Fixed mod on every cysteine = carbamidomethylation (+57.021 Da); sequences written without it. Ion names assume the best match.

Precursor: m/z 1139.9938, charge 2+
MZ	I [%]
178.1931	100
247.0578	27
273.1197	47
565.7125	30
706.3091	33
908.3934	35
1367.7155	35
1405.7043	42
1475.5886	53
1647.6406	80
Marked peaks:
* 908.3934 = y8
* 1475.5886 = y13
* 1647.6406 = y15 +GD
* 273.1197 = b3 +SGQ
First choice: SGQVFLGDYSSETSEDDDSLK (60%)
Observed mass: 2277.973 Da

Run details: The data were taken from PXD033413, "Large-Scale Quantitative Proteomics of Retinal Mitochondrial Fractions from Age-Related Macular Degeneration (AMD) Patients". The biological source of the sample is Homo sapiens. Sample details: material: retinal pigment epithelium, organelle-enriched fraction; clinical group: early AMD (Minnesota Grading System stage 2). enzyme=trypsin. Note that the instrument was Orbitrap Fusion Lumos.